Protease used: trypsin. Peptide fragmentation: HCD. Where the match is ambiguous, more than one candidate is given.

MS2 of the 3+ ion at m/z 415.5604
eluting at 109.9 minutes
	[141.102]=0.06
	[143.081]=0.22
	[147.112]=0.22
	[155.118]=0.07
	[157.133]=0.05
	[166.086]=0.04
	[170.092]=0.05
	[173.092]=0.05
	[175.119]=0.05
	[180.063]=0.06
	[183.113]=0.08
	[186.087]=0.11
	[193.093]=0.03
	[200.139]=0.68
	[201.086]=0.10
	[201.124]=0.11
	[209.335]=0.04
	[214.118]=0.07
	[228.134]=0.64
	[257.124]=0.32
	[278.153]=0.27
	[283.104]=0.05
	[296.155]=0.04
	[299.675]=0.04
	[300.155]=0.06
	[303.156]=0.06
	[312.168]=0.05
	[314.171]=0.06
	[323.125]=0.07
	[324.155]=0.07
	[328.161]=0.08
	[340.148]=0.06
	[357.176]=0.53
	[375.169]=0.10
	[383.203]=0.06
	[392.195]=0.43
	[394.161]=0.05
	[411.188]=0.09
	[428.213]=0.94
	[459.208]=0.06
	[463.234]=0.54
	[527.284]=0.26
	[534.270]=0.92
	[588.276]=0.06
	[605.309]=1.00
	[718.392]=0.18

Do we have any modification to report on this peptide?
No, none to report.

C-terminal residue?
Lysine, written K.

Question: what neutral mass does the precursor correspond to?
Result 1243.659 Da; calc: (m/z − 1.00728) × 3.

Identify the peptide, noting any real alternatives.
NIEAVLAAANMK 99%

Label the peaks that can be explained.
605.31: y6
428.21: b4
534.27: y5
200.14: a2
228.13: b2
463.23: y4
357.18: b3
392.20: y3
257.12: int AAN
278.15: y2
527.28: b5
147.11: y1
143.08: int AA
718.39: y7
186.09: int AN
201.09: int EA
375.17: y3-NH3
411.19: b4-NH3
328.16: int AAAN
214.12: int AAA
300.16: int EAV
588.28: y6-NH3
314.17: int IEA
340.15: b3-NH3
303.16: y6^2+
173.09: int EA-CO

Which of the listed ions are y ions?
y1, y2, y3, y4, y5, y6 and y7.

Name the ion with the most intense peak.
Peak at m/z 605.309, assigned y6: the last 6 residues (AAANMK), charge 1+.